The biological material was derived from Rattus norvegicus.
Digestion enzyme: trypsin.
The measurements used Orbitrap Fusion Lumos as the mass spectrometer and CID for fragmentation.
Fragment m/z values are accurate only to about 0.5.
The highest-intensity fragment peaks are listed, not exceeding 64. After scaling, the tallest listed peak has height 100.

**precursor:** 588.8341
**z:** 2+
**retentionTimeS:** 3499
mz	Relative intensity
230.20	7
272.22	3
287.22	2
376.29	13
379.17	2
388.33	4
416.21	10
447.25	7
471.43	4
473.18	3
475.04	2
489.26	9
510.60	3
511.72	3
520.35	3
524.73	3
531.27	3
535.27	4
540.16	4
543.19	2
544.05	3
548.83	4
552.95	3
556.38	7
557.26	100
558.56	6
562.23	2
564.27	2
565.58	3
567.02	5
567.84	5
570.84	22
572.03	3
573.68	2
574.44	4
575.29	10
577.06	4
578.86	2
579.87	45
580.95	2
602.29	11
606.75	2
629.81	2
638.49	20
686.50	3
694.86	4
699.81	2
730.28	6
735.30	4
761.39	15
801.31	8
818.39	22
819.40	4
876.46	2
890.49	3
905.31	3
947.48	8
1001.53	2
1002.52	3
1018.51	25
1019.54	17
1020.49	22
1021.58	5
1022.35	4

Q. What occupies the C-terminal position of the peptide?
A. K, that is, lysine.

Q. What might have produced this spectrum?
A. (+229.16)-GEGEQAK(+229.16)
How sure: confident, 99%

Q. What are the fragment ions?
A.
- 376.29: y1+ +K(+229.16)
- 447.25: y2+ +A
- 575.29: y3+ +Q
- 761.39: y5+ +GE
- 890.49: y6+ +E
- 287.22: b1+ +(+229.16)-G
- 416.21: b2+ +E
- 473.18: b3+ +G
- 602.29: b4+ +E
- 730.28: b5+ +Q
- 801.31: b6+ +A
- 557.26: y3-H2O+
- 579.87: precursor-H2O++

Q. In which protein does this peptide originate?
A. Vigilin (Hdlbp, Q9Z1A6), residues 96 to 102.

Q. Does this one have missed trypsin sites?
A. Count: 0.

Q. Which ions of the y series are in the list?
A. y1, y2, y3, y5 and y6.